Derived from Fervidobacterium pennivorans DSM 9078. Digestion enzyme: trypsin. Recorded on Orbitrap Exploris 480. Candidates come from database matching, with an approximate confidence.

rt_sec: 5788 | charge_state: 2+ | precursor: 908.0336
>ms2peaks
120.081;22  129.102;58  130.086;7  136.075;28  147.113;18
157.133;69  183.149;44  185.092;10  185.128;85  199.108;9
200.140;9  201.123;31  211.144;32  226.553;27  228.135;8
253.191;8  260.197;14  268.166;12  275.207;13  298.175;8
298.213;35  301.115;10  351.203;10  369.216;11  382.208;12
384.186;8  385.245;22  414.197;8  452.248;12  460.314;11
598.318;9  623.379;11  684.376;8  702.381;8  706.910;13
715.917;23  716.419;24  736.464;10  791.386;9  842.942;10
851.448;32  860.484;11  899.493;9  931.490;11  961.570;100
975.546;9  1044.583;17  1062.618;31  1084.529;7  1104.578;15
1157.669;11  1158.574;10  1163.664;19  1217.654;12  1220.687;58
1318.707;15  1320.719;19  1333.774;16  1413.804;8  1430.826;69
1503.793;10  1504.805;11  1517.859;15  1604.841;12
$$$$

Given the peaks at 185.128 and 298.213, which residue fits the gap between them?
The gap comes to 113.085. The residue that fits is leucine or isoleucine (L/I), residue mass 113.084.

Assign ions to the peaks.
147.113 → y1 +K
260.197 → y2 +L
460.314 → y4 +TV
623.379 → y5 +Y
736.464 → y6 +L
961.570 → y9 +PGA
1062.618 → y10 +T
1163.664 → y11 +T
1220.687 → y12 +G
1333.774 → y13 +L
1430.826 → y14 +P
715.917 → y14++
1517.859 → y15 +S
185.128 → b2 +AI
298.213 → b3 +L
385.245 → b4 +S
129.102 → y1-H2O
130.086 → y1-NH3
1413.804 → y14-NH3
706.910 → y14-H2O++
157.133 → a2
183.149 → internal-PL-CO
185.092 → internal-SP
199.108 → internal-TP
201.123 → internal-LS
211.144 → internal-PL
268.166 → internal-PLG
298.175 → internal-LSP
369.216 → internal-PLGT
136.075 → imm Y
716.419 → y14++ isotope

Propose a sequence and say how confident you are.
AILSPLGTTPGALYTVLK
P(correct): 0.99

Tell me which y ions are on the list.
y1, y2, y4, y5, y6, y9, y10, y11, y12, y13, y14 and y15.

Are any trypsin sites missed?
None.

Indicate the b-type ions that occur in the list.
b2, b3 and b4.

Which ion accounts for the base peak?
m/z 961.570 is assigned as y9, that is, the last 9 residues (PGALYTVLK), charge 1+.